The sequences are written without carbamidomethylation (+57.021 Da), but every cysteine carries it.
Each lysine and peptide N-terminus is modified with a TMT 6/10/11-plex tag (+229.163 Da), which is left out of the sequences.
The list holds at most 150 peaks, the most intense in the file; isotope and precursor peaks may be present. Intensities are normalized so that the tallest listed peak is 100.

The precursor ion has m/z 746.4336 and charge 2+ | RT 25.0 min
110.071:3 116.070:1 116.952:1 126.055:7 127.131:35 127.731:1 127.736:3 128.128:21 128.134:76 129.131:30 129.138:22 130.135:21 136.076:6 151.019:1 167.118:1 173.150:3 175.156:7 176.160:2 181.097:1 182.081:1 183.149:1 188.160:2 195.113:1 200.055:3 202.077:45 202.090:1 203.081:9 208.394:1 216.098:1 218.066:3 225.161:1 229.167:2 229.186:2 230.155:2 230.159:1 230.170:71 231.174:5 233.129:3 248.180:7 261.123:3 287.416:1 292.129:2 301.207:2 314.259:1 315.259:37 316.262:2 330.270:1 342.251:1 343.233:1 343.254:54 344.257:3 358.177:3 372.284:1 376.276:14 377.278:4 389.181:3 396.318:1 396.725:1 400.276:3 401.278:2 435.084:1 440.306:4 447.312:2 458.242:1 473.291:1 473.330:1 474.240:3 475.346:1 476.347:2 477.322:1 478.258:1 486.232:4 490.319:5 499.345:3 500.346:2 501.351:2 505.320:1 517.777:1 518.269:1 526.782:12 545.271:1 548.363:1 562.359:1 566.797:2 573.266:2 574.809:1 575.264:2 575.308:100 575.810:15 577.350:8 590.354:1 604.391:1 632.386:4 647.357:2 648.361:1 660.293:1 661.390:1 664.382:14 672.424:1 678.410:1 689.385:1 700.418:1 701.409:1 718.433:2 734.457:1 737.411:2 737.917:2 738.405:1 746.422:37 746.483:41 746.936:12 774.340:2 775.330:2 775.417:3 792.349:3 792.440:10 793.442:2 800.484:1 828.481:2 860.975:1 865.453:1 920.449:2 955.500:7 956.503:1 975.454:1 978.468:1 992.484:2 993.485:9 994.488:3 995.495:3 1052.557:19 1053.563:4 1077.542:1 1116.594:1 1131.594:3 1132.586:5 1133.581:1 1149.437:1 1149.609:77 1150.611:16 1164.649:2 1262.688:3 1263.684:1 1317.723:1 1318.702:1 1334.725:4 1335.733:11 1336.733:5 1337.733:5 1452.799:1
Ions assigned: 127.13 = reporter | 128.13 = reporter | 128.13 = reporter | 129.13 = reporter | 129.14 = reporter | 130.14 = reporter | 136.08 = immonium Y | 167.12 = internal-PP-CO | 195.11 = internal-PP | 216.10 = internal-QS | 230.17 = tag ion | 231.17 = tag ion 13C | 233.13 = internal-PY-CO | 261.12 = internal-PY | 292.13 = internal-YQ | 315.26 = a1 | 316.26 = a1 13C | 343.25 = b1 | 344.26 = b1 13C | 358.18 = internal-PPY | 376.28 = y1 | 377.28 = y1 13C | 389.18 = internal-PYQ | 396.73 = y5++ | 440.31 = b2 | 473.29 = y2-NH3 | 478.26 = y6++ | 486.23 = internal-PPYQ | 490.32 = y2 | 517.78 = y7-H2O++ | 518.27 = y7-NH3++ | 526.78 = y7++ | 566.80 = y8-NH3++ | 573.27 = internal-PPYQS | 575.31 = y8++ | 575.81 = y8++ 13C | 577.35 = y3 | 647.36 = y4-NH3 | 648.36 = y4-NH3 13C | 664.38 = y4 | 672.42 = a4 | 700.42 = b4 | 737.92 = p-NH3++ | 775.42 = y5-NH3 | 792.44 = y5 | 793.44 = y5 13C | 800.48 = a5 | 828.48 = b5 | 955.50 = y6 | 956.50 = y6 13C | 1052.56 = y7 | 1053.56 = y7 13C | 1116.59 = b8 | 1131.59 = y8-H2O | 1132.59 = y8-NH3 | 1133.58 = y8-NH3 13C | 1149.61 = y8 | 1150.61 = y8 13C
Rank 1: LPPYQSSNK
Probability correct: 99%
Close rivals: -
Monoisotopic mass: 1490.8499 Da
Error: +1.9 ppm
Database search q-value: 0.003
Order not fixed by the main ion series: none

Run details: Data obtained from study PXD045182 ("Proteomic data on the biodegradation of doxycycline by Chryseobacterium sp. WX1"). Sample organism: Chryseobacterium sp. P567. Experimental condition: strain: WX1; material: cells; time: 24 h; medium: doxycycline degradation medium. Proteins were digested with trypsin. Spectra were acquired by HCD fragmentation; the instrument was Orbitrap Exploris 480.